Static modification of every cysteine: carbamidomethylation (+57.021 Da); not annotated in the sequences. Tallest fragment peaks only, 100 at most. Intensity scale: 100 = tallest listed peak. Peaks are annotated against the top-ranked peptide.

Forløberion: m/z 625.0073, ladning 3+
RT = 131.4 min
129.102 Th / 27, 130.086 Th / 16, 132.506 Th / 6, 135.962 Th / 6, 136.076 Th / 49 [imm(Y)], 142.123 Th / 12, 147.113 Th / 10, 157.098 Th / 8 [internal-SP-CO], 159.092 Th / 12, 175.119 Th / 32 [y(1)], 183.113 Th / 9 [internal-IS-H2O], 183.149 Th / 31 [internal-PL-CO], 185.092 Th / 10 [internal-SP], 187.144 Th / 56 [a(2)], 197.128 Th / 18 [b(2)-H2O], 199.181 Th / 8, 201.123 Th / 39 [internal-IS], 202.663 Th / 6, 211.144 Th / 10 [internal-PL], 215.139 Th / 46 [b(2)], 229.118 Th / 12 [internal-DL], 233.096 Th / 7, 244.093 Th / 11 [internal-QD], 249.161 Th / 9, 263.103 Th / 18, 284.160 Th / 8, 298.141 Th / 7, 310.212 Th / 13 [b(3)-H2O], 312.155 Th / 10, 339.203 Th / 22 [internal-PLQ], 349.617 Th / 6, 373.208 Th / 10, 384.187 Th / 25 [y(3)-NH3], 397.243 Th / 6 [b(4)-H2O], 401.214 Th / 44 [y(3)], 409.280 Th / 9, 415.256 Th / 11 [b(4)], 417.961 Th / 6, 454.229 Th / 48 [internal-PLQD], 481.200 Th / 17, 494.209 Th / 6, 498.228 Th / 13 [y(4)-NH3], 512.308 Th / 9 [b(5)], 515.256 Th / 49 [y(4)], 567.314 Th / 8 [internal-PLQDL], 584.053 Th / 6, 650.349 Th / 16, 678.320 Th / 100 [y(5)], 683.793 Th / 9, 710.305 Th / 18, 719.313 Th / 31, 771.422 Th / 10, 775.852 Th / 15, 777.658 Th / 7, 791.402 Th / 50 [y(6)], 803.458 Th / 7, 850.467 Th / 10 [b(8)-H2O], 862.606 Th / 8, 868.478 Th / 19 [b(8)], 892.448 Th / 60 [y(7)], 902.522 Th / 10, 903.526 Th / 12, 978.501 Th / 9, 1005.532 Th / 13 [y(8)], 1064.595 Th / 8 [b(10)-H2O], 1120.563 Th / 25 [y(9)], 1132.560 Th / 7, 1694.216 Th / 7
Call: ITISPLQDLTLYNPER
How sure: very high
Mods: none; Precursor error: +0.4 ppm; Share of listed intensity explained: 69%; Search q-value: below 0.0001; Residues the ladder does not order: I1-T2, I3-S4, L6-Q7, P14-E15

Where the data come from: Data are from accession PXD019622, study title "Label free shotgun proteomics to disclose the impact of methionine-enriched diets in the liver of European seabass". Organism(s): Dicentrarchus labrax. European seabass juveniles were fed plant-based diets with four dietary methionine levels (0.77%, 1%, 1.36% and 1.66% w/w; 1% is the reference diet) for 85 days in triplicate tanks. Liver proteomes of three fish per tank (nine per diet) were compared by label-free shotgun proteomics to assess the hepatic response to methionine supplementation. Recorded for this sample: material: liver; time: 85 days of feeding. The proteins had been digested by trypsin. Instrument: Q Exactive.